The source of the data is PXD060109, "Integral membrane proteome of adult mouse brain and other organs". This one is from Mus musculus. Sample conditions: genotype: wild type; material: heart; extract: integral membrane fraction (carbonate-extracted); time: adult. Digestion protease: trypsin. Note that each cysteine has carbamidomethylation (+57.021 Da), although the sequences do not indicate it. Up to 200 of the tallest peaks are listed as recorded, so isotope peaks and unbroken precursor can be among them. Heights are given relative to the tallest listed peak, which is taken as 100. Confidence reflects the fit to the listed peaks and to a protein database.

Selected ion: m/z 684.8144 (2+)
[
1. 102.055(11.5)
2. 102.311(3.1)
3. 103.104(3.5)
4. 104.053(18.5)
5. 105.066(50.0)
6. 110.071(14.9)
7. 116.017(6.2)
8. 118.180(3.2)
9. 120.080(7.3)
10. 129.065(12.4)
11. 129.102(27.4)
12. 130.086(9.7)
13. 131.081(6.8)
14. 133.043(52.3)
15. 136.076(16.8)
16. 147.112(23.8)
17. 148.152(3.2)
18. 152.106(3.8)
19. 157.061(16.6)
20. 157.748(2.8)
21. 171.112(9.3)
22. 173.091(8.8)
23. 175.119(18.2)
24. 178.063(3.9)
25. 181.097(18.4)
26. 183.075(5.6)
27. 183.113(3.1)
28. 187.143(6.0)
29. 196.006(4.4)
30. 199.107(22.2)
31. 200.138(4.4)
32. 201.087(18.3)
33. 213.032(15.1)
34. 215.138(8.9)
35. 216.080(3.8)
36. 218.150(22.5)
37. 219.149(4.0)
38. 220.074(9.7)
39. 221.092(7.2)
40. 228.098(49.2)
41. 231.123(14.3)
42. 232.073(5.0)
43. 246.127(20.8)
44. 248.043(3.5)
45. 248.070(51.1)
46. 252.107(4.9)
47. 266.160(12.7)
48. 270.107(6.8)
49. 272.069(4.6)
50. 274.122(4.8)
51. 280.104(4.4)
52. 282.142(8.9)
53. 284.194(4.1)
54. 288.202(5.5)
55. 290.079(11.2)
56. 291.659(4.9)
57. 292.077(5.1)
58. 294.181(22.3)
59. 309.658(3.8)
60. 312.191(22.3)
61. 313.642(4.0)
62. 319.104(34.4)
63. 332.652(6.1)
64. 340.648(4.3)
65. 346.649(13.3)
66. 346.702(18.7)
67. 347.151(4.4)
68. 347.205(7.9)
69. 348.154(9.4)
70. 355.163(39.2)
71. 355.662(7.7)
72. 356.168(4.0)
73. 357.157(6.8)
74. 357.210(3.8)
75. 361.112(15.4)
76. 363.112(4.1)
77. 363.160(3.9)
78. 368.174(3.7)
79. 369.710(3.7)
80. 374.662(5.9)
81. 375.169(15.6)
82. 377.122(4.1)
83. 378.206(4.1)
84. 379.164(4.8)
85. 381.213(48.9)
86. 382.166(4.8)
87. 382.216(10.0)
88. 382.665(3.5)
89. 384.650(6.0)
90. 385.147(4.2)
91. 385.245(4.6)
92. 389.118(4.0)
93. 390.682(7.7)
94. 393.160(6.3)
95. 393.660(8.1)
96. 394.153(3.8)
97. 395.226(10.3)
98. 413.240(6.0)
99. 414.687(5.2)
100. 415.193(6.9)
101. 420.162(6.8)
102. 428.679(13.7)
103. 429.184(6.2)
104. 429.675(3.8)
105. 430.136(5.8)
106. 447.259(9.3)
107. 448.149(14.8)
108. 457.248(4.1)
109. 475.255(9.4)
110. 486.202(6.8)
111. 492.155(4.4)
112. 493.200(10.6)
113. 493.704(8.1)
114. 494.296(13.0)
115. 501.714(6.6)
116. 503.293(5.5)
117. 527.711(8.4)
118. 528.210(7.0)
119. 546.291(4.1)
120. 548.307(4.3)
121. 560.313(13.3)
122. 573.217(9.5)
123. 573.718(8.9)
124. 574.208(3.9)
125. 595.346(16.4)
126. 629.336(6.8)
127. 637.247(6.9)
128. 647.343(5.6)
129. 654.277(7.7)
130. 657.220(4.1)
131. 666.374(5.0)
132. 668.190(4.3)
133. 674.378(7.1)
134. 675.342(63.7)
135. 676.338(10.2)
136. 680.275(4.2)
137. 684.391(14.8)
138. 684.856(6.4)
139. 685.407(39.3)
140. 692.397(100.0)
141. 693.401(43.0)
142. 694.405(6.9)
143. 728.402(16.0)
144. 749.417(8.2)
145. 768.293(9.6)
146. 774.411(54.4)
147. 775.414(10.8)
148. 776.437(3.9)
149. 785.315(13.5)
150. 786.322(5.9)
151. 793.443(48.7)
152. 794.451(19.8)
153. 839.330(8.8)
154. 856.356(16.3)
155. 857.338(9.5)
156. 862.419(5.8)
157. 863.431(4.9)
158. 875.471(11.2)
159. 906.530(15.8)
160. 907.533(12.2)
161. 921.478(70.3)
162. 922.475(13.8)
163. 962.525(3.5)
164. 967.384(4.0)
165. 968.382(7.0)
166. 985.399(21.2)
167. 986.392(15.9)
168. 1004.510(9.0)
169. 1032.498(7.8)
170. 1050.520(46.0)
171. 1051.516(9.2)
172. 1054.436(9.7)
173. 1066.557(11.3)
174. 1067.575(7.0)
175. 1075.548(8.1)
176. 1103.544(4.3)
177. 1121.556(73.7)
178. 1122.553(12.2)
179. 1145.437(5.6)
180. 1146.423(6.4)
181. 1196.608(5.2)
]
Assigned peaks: 175.119: y1 | 288.202: y2 | 503.293: y4 | 560.313: y5 | 675.342: y6 | 774.411: y7 | 921.478: y8 | 1050.520: y9 | 1121.556: y10 | 248.070: b2 | 319.104: b3 | 448.149: b4 | 1103.544: y10-H2O | 430.136: b4-H2O | 220.074: a2 | 348.154: int AEF | 102.055: immonium E | 120.080: immonium F | 133.043: immonium C(cam) | 775.414: y7 isotope | 922.475: y8 isotope | 1051.516: y9 isotope | 1122.553: y10 isotope
Best candidate: SCAEFVS(fo)GSQLR - 85% or something else - 15%
Calculated monoisotopic mass: 1367.6140 Da
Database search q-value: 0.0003
Species: Mus musculus
Order not fixed by the main ion series: S1-C2, S9-Q10